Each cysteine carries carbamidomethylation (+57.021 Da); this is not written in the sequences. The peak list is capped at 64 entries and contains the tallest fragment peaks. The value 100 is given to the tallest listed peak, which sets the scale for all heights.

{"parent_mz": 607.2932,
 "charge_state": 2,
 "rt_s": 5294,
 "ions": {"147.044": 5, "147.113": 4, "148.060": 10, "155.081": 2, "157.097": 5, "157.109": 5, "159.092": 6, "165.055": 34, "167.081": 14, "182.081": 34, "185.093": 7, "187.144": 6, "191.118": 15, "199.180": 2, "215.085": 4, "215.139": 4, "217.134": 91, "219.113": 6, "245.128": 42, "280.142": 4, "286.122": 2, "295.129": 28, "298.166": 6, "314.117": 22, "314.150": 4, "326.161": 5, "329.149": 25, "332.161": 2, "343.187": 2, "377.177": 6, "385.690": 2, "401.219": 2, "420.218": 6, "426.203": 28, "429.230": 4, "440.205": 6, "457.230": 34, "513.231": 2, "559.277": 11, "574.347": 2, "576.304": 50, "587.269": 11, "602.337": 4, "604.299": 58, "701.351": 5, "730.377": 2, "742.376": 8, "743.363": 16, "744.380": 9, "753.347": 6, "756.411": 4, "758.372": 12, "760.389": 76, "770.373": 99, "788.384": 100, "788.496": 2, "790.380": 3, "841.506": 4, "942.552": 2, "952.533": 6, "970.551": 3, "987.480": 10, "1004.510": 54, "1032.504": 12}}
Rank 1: RWNFPSPFY
Estimated probability: 0.99
Elemental formula: C61H76N14O13
Bonds covered: 7 of 8
Protein: Tartrate-resistant acid phosphatase type 5 (ACP5, F6WFF6)
Position in protein: 129-137
Protein's organism: Equus caballus
Cleavage: one end was not made by the enzyme
Residues the ladder does not order: R1-W2
Explained peaks:
157.097: PS-CO internal
159.092: Imm-W
167.081: PS-H2O internal
182.081: y1
185.093: PS internal
217.134: FP-CO internal
245.128: FP internal
314.150: FPS-H2O internal
326.161: b2-NH3
329.149: y2
332.161: FPS internal
343.187: b2
385.690: b6-H2O²⁺
426.203: y3
429.230: a3
440.205: b3-NH3
457.230: b3
513.231: y4
576.304: a4
587.269: b4-NH3
604.299: b4
701.351: b5
760.389: a6
770.373: b6-H2O
788.384: b6
1004.510: a8
1032.504: b8

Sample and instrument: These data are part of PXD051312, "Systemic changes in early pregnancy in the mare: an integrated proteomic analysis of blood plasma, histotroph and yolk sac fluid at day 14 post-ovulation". Sample organism: Equus caballus. Digestion enzyme: trypsin. Fragmented by HCD.